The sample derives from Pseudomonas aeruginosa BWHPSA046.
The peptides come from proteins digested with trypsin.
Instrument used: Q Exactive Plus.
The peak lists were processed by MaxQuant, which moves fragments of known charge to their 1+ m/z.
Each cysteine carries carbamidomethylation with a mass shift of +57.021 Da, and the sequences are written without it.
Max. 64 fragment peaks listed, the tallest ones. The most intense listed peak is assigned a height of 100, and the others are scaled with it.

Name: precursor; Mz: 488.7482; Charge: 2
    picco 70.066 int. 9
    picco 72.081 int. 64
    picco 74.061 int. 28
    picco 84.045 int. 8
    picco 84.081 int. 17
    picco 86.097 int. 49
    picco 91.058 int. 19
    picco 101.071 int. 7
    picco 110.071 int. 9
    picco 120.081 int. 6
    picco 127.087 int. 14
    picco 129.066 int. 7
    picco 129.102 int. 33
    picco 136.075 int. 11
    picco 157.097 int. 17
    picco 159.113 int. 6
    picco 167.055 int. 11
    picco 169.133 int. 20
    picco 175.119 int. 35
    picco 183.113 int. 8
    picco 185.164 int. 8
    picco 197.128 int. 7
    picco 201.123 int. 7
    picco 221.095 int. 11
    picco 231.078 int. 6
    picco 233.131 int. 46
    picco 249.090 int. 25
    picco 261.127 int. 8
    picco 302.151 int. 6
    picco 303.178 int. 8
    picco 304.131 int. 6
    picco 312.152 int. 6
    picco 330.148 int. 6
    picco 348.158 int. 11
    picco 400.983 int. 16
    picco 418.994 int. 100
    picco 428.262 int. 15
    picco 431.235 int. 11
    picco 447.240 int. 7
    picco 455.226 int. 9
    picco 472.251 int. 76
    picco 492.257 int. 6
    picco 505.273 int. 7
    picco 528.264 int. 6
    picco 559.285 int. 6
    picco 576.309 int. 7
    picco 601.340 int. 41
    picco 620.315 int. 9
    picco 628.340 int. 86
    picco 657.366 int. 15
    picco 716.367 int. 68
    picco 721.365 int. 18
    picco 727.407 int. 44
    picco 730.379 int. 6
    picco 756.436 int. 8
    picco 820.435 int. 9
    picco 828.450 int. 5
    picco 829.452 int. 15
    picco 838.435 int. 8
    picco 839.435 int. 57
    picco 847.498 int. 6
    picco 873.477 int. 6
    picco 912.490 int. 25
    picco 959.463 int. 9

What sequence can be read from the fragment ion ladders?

The precursor sits at m/z 488.7482 with charge 2+, so the neutral mass is 975.482 Da.

We read the y series from the C-terminus, starting from water plus a proton (19.018):
y1 175.119: +156.101 = R
y2 303.178: +128.059 = Q
y3 431.235: +128.057 = Q
y5 601.340: +170.105 = a mass that would fit A + V, or G + L/I
y6 716.367: +115.027 = D
y7 829.452: +113.085 = L/I
Delta mass, final y ion to intact peptide (MH+): 147.04 = M(+15.99)

That gives M(ox)LD<170.105>QQR; these steps do not settle the rest. L is written for L/I.

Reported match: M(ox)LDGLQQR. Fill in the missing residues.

Gap 170.105 -> GL (170.106)
Calculated mass 975.481 Da; observed 975.482 Da.

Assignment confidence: fairly confident
Identified fragments: [(175.119, "y1"), (303.178, "y2"), (431.235, "y3"), (601.340, "y5"), (716.367, "y6"), (829.452, "y7"), (261.127, "b2"), (197.128, "b2-CH4SO"), (233.131, "a2"), (348.158, "a3"), (84.045, "immonium Q-NH3"), (86.097, "immonium L/I"), (101.071, "immonium Q")]